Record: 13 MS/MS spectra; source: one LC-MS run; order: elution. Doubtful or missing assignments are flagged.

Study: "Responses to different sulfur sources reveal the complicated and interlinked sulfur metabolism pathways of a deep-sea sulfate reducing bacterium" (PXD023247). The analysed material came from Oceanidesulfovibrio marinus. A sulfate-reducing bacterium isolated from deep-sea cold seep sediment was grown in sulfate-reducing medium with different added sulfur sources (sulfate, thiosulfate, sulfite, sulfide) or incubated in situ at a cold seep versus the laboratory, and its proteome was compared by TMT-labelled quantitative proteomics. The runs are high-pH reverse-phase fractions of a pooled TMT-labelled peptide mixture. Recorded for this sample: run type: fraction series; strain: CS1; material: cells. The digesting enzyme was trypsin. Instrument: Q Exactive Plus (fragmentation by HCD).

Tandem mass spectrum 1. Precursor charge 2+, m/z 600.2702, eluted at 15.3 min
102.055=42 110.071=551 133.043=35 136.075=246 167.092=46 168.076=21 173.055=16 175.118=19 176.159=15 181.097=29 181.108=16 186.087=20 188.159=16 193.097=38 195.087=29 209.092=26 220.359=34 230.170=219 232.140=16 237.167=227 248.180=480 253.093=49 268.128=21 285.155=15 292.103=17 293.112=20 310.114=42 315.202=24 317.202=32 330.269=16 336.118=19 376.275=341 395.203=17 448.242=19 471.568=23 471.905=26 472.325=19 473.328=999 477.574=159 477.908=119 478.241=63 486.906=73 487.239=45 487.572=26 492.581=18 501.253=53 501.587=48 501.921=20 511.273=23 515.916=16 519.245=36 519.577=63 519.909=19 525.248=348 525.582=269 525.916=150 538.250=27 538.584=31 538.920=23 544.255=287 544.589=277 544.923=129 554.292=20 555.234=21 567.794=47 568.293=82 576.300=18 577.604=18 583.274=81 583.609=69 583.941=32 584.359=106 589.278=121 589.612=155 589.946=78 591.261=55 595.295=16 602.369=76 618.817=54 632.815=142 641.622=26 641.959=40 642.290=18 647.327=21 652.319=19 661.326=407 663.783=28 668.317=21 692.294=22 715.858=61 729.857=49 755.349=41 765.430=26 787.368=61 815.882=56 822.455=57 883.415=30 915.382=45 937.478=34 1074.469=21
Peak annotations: 175.118 -> y1+; 232.140 -> y2+; 395.203 -> y3+; 555.234 -> y4+; 668.317 -> y5+; 755.349 -> y6+; 915.382 -> y7+; 186.087 -> b2+; 285.155 -> b3+; 168.076 -> b2-H2O+; 268.128 -> b3-NH3+; 591.261 -> prec-H2O++; 133.043 -> Imm-C(cam); 136.075 -> Imm-Y
Suggested sequence: QGVC[+57.0215]SLC[+57.0215]YGR 0.90

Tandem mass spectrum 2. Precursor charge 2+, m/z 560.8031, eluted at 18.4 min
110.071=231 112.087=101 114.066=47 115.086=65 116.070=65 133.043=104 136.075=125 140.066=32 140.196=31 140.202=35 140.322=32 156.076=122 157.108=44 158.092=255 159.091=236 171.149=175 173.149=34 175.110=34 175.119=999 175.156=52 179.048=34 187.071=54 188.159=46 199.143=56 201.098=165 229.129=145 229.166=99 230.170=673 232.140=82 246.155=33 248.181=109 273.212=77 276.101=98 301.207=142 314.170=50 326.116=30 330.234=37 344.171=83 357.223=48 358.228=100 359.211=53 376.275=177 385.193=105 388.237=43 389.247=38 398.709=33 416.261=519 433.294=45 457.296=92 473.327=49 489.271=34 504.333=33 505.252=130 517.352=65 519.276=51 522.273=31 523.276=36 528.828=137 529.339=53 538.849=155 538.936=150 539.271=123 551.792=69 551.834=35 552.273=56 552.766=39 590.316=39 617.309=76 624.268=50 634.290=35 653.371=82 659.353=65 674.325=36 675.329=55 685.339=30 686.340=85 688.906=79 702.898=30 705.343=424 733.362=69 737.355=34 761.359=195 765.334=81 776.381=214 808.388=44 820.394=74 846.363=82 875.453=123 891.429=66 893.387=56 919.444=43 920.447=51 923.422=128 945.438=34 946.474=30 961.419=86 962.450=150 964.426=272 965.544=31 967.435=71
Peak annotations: 175.119 -> y1+; 246.155 -> y2+; 416.261 -> y4+; 733.362 -> y7+; 820.394 -> y8+; 301.207 -> b1+; 388.237 -> b2+; 519.276 -> b3+; 590.316 -> b4+; 705.343 -> b5+; 776.381 -> b6+; 875.453 -> b7+; 946.474 -> b8+; 157.108 -> y1-H2O+; 158.092 -> y1-NH3+; 229.129 -> y2-NH3+; 273.212 -> a1+; 551.792 -> prec-H2O++; 112.087 -> Imm-R-NH3; 230.170 -> tag ion
Suggested sequence: [+229.1629]-ASMADAVAR 0.99

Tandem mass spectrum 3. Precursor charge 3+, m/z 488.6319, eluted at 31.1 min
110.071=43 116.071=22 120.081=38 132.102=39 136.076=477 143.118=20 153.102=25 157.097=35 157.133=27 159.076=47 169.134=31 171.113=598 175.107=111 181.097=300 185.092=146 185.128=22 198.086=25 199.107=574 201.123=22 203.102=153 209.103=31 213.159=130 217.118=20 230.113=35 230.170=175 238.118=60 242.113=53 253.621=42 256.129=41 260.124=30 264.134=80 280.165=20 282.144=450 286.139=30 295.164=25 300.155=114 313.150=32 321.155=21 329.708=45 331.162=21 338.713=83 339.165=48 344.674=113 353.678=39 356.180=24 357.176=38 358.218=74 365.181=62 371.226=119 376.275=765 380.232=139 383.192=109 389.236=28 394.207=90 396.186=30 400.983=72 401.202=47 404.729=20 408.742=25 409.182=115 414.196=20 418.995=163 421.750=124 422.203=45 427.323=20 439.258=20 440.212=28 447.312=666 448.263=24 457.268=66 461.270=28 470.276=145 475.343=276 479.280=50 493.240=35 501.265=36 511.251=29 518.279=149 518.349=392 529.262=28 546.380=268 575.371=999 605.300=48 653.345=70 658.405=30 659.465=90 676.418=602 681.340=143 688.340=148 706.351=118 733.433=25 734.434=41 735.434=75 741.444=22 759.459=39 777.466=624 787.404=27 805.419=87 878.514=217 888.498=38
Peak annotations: 376.275 -> y1+; 475.343 -> y2+; 546.380 -> y3+; 659.465 -> y4+; 209.103 -> b2+; 409.182 -> b4+; 253.621 -> b5++; 605.300 -> b6+; 706.351 -> b7+; 353.678 -> b7++; 805.419 -> b8+; 688.340 -> b7-H2O+; 344.674 -> b7-H2O++; 787.404 -> b8-H2O+; 394.207 -> b8-H2O++; 110.071 -> Imm-H; 230.170 -> tag ion
Suggested sequence: HAEAPVTVLAVK[+229.1629] 0.99

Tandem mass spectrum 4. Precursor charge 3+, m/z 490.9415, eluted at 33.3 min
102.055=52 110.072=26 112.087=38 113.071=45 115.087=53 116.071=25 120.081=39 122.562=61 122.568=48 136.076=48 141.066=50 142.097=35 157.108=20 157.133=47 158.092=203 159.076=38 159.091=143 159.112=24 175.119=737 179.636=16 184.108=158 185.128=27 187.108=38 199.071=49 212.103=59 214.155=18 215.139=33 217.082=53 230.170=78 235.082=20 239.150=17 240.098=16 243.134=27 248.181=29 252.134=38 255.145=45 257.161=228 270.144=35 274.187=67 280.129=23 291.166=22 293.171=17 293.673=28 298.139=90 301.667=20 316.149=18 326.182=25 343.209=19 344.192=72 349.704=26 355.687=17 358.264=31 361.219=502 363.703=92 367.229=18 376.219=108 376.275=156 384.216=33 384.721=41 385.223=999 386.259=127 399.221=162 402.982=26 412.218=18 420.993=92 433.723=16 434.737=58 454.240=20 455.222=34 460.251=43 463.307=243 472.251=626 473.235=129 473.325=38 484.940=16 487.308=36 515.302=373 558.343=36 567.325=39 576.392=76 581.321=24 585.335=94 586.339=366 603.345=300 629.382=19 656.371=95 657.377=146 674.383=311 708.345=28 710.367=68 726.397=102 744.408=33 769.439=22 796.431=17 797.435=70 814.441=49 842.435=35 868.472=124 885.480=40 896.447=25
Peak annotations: 175.119 -> y1+; 274.187 -> y2+; 361.219 -> y3+; 603.345 -> y5+; 674.383 -> y6+; 814.441 -> y8+; 885.480 -> y9+; 386.259 -> b2+; 515.302 -> b3+; 586.339 -> b4+; 657.377 -> b5+; 726.397 -> b6+; 797.435 -> b7+; 868.472 -> b8+; 157.108 -> y1-H2O+; 158.092 -> y1-NH3+; 257.161 -> y2-NH3+; 343.209 -> y3-H2O+; 344.192 -> y3-NH3+; 472.251 -> y4-H2O+; 473.235 -> y4-NH3+; 585.335 -> y5-H2O+; 293.171 -> y5-H2O++; 656.371 -> y6-H2O+; 796.431 -> y8-H2O+; 358.264 -> a2+; 487.308 -> a3+; 558.343 -> a4+; 629.382 -> a5+; 769.439 -> a7+; 484.940 -> prec-H2O+++; 113.071 -> internal AS[-18.0106]-CO; 141.066 -> internal AS[-18.0106]; 157.133 -> internal AL-CO; 159.112 -> internal SV-CO; 185.128 -> internal AL; 187.108 -> internal SV; 199.071 -> internal ES-H2O; 212.103 -> internal AAS[-18.0106]; 215.139 -> internal LE-CO; 217.082 -> internal ES; 243.134 -> internal LE; 298.139 -> internal ESV-H2O; 316.149 -> internal ESV; 102.055 -> Imm-E; 112.087 -> Imm-R-NH3; 230.170 -> tag ion
Suggested sequence: [+229.1629]-GVEAAS[-18.0106]AALESVR 0.80 / [+229.1629]-GVEAASAALE[-18.0106]SVR 0.05 / something unlisted 0.15
Positional isomers that this scan does not fully resolve.

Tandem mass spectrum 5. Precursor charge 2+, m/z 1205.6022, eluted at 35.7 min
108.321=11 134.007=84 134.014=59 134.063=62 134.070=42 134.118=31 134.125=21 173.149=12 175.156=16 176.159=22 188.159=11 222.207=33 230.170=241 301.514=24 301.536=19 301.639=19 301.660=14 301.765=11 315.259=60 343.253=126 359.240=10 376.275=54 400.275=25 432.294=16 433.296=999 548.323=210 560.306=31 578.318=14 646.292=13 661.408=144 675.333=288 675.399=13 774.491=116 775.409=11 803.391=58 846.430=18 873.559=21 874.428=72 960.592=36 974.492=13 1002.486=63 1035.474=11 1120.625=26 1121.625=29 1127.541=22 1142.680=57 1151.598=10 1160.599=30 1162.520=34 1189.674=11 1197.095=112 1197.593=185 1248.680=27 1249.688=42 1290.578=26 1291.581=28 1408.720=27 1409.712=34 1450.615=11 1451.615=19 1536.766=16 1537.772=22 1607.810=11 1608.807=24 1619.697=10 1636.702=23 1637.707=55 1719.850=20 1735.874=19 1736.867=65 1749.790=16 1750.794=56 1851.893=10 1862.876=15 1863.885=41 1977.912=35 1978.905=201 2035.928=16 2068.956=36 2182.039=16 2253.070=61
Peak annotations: 376.275 -> y1+; 433.296 -> y2+; 548.323 -> y3+; 661.408 -> y4+; 774.491 -> y5+; 873.559 -> y6+; 960.592 -> y7+; 1120.625 -> y8+; 1248.680 -> y10+; 1408.720 -> y11+; 1536.766 -> y12+; 1607.810 -> y13+; 1735.874 -> y14+; 343.253 -> b1+; 400.275 -> b2+; 560.306 -> b3+; 675.333 -> b4+; 803.391 -> b5+; 874.428 -> b6+; 1002.486 -> b7+; 1162.520 -> b8+; 1290.578 -> b10+; 1450.615 -> b11+; 1636.702 -> b13+; 1749.790 -> b14+; 1862.876 -> b15+; 1977.912 -> b16+; 315.259 -> a1+; 846.430 -> a6+; 974.492 -> a7+; 1197.095 -> prec-NH3++; 230.170 -> tag ion; 1121.625 -> y8+ isotope; 1197.593 -> prec-NH3++ isotope; 1291.581 -> b10+ isotope; 1409.712 -> y11+ isotope; 1451.615 -> b11+ isotope; 1537.772 -> y12+ isotope
Suggested sequence: [+229.1629]-IGC[+57.0215]DQAQC[+57.0215]GAC[+57.0215]SVIIN[+0.9840]GK[+229.1629] 0.99

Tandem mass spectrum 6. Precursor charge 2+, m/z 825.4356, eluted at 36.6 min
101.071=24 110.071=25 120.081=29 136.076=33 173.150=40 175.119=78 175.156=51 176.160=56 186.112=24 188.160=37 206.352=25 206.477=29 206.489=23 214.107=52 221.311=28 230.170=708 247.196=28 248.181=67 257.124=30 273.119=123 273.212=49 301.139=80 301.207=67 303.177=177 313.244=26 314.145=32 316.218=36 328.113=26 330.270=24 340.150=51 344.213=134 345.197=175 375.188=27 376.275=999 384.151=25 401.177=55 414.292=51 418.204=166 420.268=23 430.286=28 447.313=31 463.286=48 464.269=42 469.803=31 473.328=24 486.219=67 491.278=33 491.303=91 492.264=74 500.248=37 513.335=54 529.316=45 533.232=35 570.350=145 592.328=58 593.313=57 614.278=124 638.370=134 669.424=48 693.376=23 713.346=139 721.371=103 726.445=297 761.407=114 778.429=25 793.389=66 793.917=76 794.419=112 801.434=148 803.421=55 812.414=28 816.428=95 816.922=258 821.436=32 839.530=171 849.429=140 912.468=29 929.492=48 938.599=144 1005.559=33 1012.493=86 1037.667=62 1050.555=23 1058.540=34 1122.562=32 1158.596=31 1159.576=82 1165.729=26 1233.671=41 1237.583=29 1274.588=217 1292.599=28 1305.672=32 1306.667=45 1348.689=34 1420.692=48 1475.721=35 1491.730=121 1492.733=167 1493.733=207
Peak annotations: 376.275 -> y1+; 491.303 -> y2+; 638.370 -> y3+; 801.434 -> y4+; 929.492 -> y5+; 1158.596 -> y7+; 1305.672 -> y8+; 345.197 -> b1+; 492.264 -> b2+; 593.313 -> b3+; 721.371 -> b4+; 849.429 -> b5+; 1012.493 -> b6+; 1274.588 -> b8+; 912.468 -> y5-NH3+; 464.269 -> a2+; 693.376 -> a4+; 821.436 -> a5+; 816.428 -> prec-H2O++; 816.922 -> prec-NH3++; 101.071 -> Imm-Q; 120.081 -> Imm-F; 136.076 -> Imm-Y; 230.170 -> tag ion; 1306.667 -> y8+ isotope
Suggested sequence: [+229.1629]-N[+0.9840]FTQQYFDK[+229.1629] 0.85 / [+229.1629]-NFTQ[+0.9840]QYFDK[+229.1629] 0.15
Positional isomers that this scan does not fully resolve.

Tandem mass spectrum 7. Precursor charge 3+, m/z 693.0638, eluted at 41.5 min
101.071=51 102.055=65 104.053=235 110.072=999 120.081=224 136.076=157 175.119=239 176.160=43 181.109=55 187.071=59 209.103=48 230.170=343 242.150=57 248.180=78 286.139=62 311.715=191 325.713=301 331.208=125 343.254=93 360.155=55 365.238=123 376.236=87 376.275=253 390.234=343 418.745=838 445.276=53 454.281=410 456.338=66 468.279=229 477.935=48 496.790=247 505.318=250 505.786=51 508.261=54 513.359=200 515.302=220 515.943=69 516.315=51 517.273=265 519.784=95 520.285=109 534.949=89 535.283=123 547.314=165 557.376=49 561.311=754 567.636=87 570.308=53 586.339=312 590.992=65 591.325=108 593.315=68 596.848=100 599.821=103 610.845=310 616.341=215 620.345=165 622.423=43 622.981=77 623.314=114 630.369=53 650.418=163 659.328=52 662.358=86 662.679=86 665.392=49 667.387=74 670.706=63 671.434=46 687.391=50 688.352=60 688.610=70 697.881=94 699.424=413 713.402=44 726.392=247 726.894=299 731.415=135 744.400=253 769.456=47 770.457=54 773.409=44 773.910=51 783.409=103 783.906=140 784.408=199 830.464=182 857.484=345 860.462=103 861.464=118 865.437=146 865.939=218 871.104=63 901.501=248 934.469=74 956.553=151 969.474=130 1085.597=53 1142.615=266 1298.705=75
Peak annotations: 175.119 -> y1+; 331.208 -> y3+; 517.273 -> y5+; 616.341 -> y6+; 744.400 -> y7+; 857.484 -> y8+; 956.553 -> y9+; 1085.597 -> y10+; 1142.615 -> y11+; 1298.705 -> y13+; 343.254 -> b1+; 456.338 -> b2+; 513.359 -> b3+; 650.418 -> b4+; 325.713 -> b4++; 390.234 -> b5++; 418.745 -> b6++; 468.279 -> b7++; 496.790 -> b8++; 561.311 -> b9++; 610.845 -> b10++; 667.387 -> b11++; 731.415 -> b12++; 726.392 -> y7-H2O+; 622.423 -> a4+; 187.071 -> internal EG; 242.150 -> internal LQ; 286.139 -> internal EGV; 101.071 -> Imm-Q; 102.055 -> Imm-E; 110.072 -> Imm-H; 230.170 -> tag ion
Suggested sequence: [+229.1629]-LLGHEGVGEVLQVGEGVR 0.90

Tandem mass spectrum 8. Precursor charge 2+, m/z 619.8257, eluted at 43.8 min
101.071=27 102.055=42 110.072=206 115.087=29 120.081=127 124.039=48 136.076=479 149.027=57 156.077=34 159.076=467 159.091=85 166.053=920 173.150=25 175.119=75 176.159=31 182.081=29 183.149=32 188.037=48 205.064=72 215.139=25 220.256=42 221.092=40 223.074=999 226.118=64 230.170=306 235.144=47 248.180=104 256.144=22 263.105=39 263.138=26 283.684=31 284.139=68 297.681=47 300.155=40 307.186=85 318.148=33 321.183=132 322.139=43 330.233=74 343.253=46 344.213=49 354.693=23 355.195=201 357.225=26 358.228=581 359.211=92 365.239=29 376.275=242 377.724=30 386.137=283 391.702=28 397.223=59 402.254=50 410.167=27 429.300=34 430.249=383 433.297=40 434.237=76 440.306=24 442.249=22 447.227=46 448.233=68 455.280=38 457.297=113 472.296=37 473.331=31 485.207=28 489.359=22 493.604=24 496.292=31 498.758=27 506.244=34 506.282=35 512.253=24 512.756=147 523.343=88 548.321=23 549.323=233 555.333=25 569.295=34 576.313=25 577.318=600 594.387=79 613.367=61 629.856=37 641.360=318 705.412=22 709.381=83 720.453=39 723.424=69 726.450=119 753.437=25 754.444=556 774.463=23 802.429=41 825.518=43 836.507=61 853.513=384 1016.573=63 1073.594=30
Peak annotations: 166.053 -> y1+; 223.074 -> y2+; 386.137 -> y3+; 485.207 -> y4+; 358.228 -> b1+; 455.280 -> b2+; 641.360 -> b3+; 754.444 -> b4+; 853.513 -> b5+; 1016.573 -> b6+; 1073.594 -> b7+; 102.055 -> y1-CH4SO+; 159.076 -> y2-CH4SO+; 205.064 -> y2-H2O+; 322.139 -> y3-CH4SO+; 330.233 -> a1+; 613.367 -> a3+; 726.450 -> a4+; 825.518 -> a5+; 221.092 -> internal YG; 235.144 -> internal VY-CO; 256.144 -> internal PW-CO; 263.138 -> internal VY; 284.139 -> internal PW; 397.223 -> internal PWI; 496.292 -> internal PWIV; 101.071 -> Imm-Q; 136.076 -> Imm-Y; 159.091 -> Imm-W; 230.170 -> tag ion
Suggested sequence: [+229.1629]-QPWIVYGM[+15.9949] 0.99

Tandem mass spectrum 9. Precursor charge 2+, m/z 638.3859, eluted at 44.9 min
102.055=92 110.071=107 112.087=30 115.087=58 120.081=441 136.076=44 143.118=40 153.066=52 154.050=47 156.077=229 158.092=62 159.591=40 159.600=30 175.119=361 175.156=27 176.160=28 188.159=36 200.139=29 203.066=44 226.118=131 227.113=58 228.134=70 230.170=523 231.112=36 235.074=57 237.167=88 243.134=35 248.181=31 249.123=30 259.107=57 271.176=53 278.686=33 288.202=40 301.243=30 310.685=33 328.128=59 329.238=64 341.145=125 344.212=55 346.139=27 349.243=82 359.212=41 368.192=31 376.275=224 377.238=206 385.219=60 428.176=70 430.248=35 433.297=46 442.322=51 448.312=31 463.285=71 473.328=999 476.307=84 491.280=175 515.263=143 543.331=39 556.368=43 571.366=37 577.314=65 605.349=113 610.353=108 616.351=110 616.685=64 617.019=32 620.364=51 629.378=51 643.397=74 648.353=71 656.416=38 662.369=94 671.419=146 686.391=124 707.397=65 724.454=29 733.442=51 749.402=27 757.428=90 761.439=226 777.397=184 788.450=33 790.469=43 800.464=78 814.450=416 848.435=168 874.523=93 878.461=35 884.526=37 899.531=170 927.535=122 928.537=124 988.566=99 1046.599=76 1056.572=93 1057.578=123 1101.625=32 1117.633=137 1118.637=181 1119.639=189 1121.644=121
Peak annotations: 175.119 -> y1+; 288.202 -> y2+; 671.419 -> y6+; 800.464 -> y7+; 899.531 -> y8+; 377.238 -> b1+; 476.307 -> b2+; 605.349 -> b3+; 662.369 -> b4+; 761.439 -> b5+; 874.523 -> b6+; 988.566 -> b7+; 158.092 -> y1-NH3+; 271.176 -> y2-NH3+; 385.219 -> y3-NH3+; 349.243 -> a1+; 448.312 -> a2+; 733.442 -> a5+; 629.378 -> prec-H2O++; 102.055 -> Imm-E; 112.087 -> Imm-R-NH3; 120.081 -> Imm-F; 230.170 -> tag ion
Suggested sequence: [+229.1629]-FVEGVINLR 0.99

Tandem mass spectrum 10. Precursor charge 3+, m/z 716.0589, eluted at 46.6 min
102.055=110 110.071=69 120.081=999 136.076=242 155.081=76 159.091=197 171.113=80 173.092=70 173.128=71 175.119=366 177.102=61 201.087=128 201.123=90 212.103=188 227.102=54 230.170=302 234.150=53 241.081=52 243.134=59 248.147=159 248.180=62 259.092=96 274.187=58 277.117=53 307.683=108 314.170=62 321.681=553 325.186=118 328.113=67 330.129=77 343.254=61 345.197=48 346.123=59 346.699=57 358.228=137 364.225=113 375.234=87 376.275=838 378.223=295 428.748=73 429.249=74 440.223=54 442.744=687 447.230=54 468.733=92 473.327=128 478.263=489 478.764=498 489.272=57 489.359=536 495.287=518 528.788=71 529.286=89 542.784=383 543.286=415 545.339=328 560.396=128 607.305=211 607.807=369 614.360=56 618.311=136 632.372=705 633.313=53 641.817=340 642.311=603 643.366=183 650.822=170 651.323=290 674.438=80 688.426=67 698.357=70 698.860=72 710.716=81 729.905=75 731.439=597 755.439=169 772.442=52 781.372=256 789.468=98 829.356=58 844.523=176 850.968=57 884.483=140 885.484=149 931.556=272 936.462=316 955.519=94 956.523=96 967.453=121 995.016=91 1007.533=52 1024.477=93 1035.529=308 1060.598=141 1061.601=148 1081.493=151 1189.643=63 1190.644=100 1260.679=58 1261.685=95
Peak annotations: 175.119 -> y1+; 274.187 -> y2+; 375.234 -> y3+; 545.339 -> y5+; 632.372 -> y6+; 731.439 -> y7+; 844.523 -> y8+; 931.556 -> y9+; 1060.598 -> y10+; 1189.643 -> y11+; 1260.679 -> y12+; 358.228 -> b1+; 495.287 -> b2+; 248.147 -> b2++; 321.681 -> b3++; 755.439 -> b4+; 378.223 -> b4++; 884.483 -> b5+; 442.744 -> b5++; 955.519 -> b6+; 478.263 -> b6++; 542.784 -> b7++; 607.305 -> b8++; 650.822 -> b9++; 307.683 -> y6-H2O++; 641.817 -> b9-H2O++; 642.311 -> b9-NH3++; 698.357 -> b10-H2O++; 614.360 -> a3+; 171.113 -> internal GL; 173.092 -> internal EA-CO; 173.128 -> internal SL-CO; 201.087 -> internal EA; 201.123 -> internal SL; 241.081 -> internal EE-H2O; 243.134 -> internal LE; 259.092 -> internal EE; 314.170 -> internal LEA; 328.113 -> internal EES-H2O; 330.129 -> internal EAE; 346.123 -> internal EES; 102.055 -> Imm-E; 110.071 -> Imm-H; 120.081 -> Imm-F; 230.170 -> tag ion; 478.764 -> b6++ isotope; 543.286 -> b7++ isotope; 607.807 -> b8++ isotope; 651.323 -> b9++ isotope; 698.860 -> b10-H2O++ isotope; 885.484 -> b5+ isotope; 956.523 -> b6+ isotope; 1061.601 -> y10+ isotope; 1190.644 -> y11+ isotope; 1261.685 -> y12+ isotope
Suggested sequence: [+229.1629]-QHFLEAEESLVSGLTVR selected as M+2 0.99

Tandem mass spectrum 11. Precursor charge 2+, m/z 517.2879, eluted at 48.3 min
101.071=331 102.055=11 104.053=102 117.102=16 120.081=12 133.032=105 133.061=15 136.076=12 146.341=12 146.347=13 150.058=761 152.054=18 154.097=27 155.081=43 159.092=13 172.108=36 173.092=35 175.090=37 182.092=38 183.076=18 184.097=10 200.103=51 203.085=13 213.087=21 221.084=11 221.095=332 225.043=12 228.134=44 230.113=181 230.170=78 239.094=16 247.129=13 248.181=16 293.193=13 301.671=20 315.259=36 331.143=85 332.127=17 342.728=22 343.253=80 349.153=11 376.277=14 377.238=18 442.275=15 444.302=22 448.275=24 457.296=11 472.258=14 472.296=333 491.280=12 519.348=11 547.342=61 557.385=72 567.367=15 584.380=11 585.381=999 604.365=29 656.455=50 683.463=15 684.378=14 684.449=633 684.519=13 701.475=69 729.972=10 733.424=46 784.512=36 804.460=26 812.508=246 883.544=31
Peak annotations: 133.061 -> y1+; 230.113 -> y2+; 377.238 -> b1+; 448.275 -> b2+; 547.342 -> b3+; 733.424 -> b4+; 804.460 -> b5+; 213.087 -> y2-NH3+; 519.348 -> a3+; 120.081 -> Imm-F; 159.092 -> Imm-W; 230.170 -> tag ion
Suggested sequence: [+229.1629]-FAVWAPN 0.65 / something unlisted 0.35

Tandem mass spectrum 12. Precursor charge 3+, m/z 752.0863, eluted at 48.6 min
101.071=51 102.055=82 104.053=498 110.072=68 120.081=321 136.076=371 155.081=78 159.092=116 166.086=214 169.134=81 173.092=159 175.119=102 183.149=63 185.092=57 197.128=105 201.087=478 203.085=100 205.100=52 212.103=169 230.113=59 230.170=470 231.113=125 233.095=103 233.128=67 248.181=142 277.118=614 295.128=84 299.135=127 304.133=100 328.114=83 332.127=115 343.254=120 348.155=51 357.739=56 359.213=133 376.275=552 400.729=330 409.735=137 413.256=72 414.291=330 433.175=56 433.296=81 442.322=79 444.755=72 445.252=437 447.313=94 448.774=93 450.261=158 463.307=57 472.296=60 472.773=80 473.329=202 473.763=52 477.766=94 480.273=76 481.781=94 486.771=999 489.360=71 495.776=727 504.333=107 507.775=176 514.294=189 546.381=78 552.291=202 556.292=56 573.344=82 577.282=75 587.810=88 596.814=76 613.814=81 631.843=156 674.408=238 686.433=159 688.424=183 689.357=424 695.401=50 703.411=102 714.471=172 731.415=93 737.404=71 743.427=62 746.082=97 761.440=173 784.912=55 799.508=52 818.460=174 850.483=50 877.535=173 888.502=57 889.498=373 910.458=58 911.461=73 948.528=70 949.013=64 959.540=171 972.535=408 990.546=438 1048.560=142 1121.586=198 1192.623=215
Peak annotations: 376.275 -> y1+; 504.333 -> y2+; 714.471 -> y4+; 357.739 -> y4++; 877.535 -> y5+; 507.775 -> y6++; 613.814 -> y8++; 784.912 -> y12++; 359.213 -> b1+; 472.296 -> b2+; 573.344 -> b3+; 686.433 -> b4+; 799.508 -> b5+; 746.082 -> prec-H2O+++; 101.071 -> Imm-Q; 102.055 -> Imm-E; 136.076 -> Imm-Y; 230.170 -> tag ion
Suggested sequence: [+229.1629]-ELTIIGTAPDDYPLQK[+229.1629] and a sodium ion in place of a proton (+21.982 Da), position not fixed by the fragments 0.40 / something unlisted 0.60

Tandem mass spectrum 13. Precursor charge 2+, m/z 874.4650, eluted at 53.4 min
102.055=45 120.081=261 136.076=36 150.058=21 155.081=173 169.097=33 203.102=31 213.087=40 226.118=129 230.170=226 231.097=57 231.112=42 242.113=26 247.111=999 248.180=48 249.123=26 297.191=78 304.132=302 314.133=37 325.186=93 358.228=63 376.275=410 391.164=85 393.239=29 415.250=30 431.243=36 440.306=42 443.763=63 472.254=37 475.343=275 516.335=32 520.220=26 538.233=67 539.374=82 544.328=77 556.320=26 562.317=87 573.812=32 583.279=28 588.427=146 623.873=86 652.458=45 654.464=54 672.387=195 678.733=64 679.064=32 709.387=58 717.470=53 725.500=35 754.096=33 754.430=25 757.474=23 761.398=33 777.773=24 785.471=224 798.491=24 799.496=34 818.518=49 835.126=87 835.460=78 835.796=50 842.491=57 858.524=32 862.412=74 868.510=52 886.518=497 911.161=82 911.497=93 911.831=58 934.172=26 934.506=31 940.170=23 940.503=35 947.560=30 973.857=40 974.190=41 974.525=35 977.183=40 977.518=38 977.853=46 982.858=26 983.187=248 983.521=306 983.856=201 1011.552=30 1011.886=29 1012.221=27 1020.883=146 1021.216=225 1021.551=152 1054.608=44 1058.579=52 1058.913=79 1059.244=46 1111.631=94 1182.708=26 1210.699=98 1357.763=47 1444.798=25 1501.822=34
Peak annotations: 150.058 -> y1+; 247.111 -> y2+; 304.132 -> y3+; 391.164 -> y4+; 538.233 -> y5+; 862.412 -> y9+; 431.243 -> b2+; 544.328 -> b3+; 672.387 -> b4+; 785.471 -> b5+; 886.518 -> b6+; 1054.608 -> b8+; 1111.631 -> b9+; 1210.699 -> b10+; 1357.763 -> b11+; 1444.798 -> b12+; 1501.822 -> b13+; 520.220 -> y5-H2O+; 868.510 -> b6-H2O+; 516.335 -> a3+; 757.474 -> a5+; 858.524 -> a6+; 1182.708 -> a10+; 226.118 -> internal PAG; 242.113 -> internal SGP; 325.186 -> internal PAGV; 472.254 -> internal PAGVF; 120.081 -> Imm-F; 230.170 -> tag ion
Suggested sequence: [+229.1629]-SNIQLTPAGVFSGPM 0.99